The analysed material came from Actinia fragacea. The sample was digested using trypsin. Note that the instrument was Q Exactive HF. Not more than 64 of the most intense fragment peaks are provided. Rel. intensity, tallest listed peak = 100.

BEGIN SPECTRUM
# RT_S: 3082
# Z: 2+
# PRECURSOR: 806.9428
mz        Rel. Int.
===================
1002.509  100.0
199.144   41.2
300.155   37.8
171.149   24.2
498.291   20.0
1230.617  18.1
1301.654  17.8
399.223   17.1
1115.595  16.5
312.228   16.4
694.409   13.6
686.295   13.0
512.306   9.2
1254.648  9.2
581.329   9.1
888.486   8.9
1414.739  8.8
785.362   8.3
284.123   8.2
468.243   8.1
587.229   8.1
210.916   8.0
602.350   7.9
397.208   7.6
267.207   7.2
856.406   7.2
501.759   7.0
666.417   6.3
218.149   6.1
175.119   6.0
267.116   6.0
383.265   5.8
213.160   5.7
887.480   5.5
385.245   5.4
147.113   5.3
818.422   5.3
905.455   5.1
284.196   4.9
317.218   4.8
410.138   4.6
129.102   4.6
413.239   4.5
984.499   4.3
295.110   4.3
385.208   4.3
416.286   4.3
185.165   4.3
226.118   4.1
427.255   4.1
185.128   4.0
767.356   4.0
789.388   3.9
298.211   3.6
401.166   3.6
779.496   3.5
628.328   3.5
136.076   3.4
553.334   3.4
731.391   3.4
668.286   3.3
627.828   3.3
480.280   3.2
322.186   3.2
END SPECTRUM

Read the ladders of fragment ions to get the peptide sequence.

Precursor m/z = 806.9428, charge = 2+, neutral mass = 1611.871 Da.

From the C-terminus, the y series, with water plus one proton (19.018) as its origin:
y1 147.113: +128.095 = K
y2 218.149: +71.036 = A
y3 317.218: +99.069 = V
y4 416.286: +99.068 = V
y(n) 602.350: +186.064 = perhaps W, or A + D, or E + G (order unknown)
y(n) 731.391: +129.041 = E
y(n) 818.422: +87.031 = S
y(n) 905.455: +87.033 = S
y(n) 1002.509: +97.054 = P
y(n) 1115.595: +113.086 = L/I
y(n) 1230.617: +115.022 = D
y(n) 1301.654: +71.037 = A
y(n) 1414.739: +113.085 = L/I
Delta (MH+ - last y): 198.14 = possibly V + V

From the N-terminus, the b series, with one proton (1.007) as its origin:
b2 199.144: +198.137 = possibly V + V
b3 312.228: +113.084 = L/I
b4 383.265: +71.037 = A
b5 498.291: +115.026 = D

The steps fix <198.137>LADLPSSE<186.064>VVAK, where a mass stands for residues that they leave open. Read L as L or I.

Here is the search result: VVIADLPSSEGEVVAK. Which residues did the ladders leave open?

198.137: VV, 198.137 by calculation
186.064: GE, 186.064 by calculation
Total: 1611.872 Da calculated, 1611.871 Da from the precursor.

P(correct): 99%
Assigned peaks: 147.113 y1 +K | 218.149 y2 +A | 317.218 y3 +V | 416.286 y4 +V | 602.350 y6 +GE | 731.391 y7 +E | 818.422 y8 +S | 905.455 y9 +S | 1002.509 y10 +P | 501.759 y10(2+) | 1115.595 y11 +L | 1230.617 y12 +D | 1301.654 y13 +A | 1414.739 y14 +I | 199.144 b2 +VV | 312.228 b3 +I | 383.265 b4 +A | 498.291 b5 +D | 129.102 y1-H2O | 984.499 y10-H2O | 480.280 b5-H2O | 171.149 a2 | 185.128 int. IA | 185.165 int. VI-CO | 213.160 int. VI | 284.196 int. VIA | 300.155 int. IAD | 385.208 int. LPSS | 397.208 int. ADLP | 399.223 int. VIAD | 401.166 int. PSSE | 413.239 int. IADL | 587.229 int. PSSEGE